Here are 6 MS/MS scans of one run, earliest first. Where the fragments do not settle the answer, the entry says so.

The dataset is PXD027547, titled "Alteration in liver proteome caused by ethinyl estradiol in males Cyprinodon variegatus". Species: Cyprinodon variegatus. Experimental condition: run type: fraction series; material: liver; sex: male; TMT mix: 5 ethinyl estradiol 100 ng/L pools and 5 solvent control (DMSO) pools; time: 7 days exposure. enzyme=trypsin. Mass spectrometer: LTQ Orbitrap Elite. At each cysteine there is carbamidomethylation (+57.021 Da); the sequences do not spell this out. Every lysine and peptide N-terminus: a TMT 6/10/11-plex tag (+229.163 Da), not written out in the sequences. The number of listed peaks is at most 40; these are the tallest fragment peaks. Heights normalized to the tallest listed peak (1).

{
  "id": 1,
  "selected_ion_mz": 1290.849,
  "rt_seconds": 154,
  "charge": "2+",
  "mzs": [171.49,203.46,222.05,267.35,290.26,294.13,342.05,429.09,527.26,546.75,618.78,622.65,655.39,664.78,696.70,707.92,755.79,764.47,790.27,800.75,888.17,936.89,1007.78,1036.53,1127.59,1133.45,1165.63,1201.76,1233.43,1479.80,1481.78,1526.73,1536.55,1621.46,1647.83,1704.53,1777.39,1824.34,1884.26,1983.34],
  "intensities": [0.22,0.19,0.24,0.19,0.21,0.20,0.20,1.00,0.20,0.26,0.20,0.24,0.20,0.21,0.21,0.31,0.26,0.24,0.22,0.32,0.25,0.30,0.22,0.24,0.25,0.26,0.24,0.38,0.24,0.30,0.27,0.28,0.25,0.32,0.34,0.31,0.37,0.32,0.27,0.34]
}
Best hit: unassigned

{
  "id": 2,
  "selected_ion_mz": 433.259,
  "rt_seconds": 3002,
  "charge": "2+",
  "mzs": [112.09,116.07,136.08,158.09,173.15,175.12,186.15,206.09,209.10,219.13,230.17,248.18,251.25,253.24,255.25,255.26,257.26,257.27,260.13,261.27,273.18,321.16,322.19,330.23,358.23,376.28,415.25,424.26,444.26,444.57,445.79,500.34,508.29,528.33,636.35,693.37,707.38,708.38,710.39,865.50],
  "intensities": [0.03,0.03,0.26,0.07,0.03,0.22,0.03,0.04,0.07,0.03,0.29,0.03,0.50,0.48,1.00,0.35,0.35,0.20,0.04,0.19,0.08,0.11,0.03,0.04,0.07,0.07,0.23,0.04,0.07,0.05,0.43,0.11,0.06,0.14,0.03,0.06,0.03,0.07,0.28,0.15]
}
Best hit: unknown

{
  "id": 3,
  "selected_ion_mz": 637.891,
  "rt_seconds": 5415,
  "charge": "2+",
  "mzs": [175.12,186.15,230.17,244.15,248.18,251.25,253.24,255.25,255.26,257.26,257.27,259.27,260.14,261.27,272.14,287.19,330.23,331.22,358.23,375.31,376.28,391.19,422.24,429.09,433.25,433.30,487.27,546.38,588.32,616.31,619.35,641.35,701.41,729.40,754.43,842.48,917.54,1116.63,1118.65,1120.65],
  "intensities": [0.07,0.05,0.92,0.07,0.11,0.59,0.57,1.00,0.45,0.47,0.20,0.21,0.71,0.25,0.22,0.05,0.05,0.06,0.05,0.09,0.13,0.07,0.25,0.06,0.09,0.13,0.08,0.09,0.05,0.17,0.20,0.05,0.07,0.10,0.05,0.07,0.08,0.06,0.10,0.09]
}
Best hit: QEELLGK (0.85); or something unlisted (0.15)
Calculated mass: 1273.7647 Da | Backbone bonds with an ion: 6 of 6
Identified fragments:
cleaved tag	230.17
b3	616.31
y2	433.30
y1	376.28
b4	729.40
y3	546.38
b2	487.27
b5	842.48
a4	701.41
a3	588.32
b1	358.23
y4²⁺	330.23

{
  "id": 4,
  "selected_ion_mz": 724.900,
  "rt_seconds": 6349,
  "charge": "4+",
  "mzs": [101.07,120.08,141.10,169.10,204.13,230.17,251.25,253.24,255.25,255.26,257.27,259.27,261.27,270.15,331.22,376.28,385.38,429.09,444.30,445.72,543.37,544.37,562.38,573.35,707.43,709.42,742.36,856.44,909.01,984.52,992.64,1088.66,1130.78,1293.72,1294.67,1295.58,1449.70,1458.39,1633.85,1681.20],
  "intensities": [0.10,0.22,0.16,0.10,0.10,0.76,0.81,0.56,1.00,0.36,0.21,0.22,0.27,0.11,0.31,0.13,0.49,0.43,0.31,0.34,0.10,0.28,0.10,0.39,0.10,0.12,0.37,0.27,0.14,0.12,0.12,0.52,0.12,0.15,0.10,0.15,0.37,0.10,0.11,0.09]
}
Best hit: LTEPGQEPPSVDSEIPKEEK (0.90)
Calculated mass: 2895.5686 Da | Backbone bonds with an ion: 6 of 19
Identified fragments:
cleaved tag	230.17
y5	1088.66
b3	573.35
b2	444.30
y1	376.28
y8²⁺	709.42
b7	984.52
Q immonium	101.07

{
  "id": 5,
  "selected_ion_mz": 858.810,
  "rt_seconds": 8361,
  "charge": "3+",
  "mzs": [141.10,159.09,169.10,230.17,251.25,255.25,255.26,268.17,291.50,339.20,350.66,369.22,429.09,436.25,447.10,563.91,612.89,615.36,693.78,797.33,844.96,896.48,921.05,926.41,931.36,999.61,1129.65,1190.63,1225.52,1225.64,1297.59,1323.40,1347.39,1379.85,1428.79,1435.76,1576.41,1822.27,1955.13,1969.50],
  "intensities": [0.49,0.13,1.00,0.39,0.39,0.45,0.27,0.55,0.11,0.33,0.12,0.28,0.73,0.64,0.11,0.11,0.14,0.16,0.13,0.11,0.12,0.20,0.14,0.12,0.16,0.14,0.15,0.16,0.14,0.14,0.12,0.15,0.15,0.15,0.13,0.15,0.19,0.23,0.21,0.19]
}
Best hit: none found

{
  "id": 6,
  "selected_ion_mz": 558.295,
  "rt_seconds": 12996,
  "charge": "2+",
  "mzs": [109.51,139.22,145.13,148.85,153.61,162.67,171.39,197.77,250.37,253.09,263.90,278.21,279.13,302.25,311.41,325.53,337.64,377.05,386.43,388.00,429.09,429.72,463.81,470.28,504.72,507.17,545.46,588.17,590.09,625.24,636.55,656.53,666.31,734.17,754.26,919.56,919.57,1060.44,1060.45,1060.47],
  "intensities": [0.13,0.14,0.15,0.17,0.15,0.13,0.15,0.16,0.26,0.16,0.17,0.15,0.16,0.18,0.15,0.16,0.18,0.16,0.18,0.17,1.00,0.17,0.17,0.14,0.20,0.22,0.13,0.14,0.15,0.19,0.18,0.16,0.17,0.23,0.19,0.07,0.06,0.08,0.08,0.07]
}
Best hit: unassigned